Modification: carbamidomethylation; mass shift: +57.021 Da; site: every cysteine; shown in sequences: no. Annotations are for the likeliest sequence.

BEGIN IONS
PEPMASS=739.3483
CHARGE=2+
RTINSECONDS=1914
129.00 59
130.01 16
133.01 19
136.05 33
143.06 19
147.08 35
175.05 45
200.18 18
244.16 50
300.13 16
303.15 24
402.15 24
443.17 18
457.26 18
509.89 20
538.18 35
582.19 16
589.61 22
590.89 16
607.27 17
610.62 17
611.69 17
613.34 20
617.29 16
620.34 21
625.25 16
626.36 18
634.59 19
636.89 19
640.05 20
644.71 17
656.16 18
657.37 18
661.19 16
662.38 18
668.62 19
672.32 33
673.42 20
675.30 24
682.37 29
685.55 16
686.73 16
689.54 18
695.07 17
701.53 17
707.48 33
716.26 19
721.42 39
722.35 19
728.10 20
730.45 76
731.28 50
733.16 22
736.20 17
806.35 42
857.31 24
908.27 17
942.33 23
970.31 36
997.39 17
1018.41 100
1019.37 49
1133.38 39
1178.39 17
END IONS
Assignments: 175.05 [y1 +R], 402.15 [y4 +GGI], 806.35 [y8], 1018.41 [y10 +PD], 509.89 [y10++], 1178.39 [y11 +C], 675.30 [y13++ +GN], 300.13 [b3 +KGN], 672.32 [b6 +CPD], 1133.38 [b11], 443.17 [b4-NH3], 730.45 [prec-H2O++], 1019.37 [y10 M+1]
Matches:
1) KGNCPDGFAEGGIR, almost certain
Mods: only the fixed ones; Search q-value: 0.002; Observed mass: 1476.682 Da

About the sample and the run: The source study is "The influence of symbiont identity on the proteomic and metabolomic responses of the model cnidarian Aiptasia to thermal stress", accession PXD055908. In terms of species, the sample is from Exaiptasia diaphana. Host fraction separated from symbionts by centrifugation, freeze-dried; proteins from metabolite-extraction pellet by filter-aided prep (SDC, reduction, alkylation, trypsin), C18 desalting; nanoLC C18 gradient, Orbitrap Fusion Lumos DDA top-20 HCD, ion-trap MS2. Sample conditions: material: host tissue fraction (symbionts removed). The proteins had been digested by trypsin. The measurements used Orbitrap Fusion Lumos as the mass spectrometer and HCD for fragmentation. Fragment tolerance: 0.5 m/z.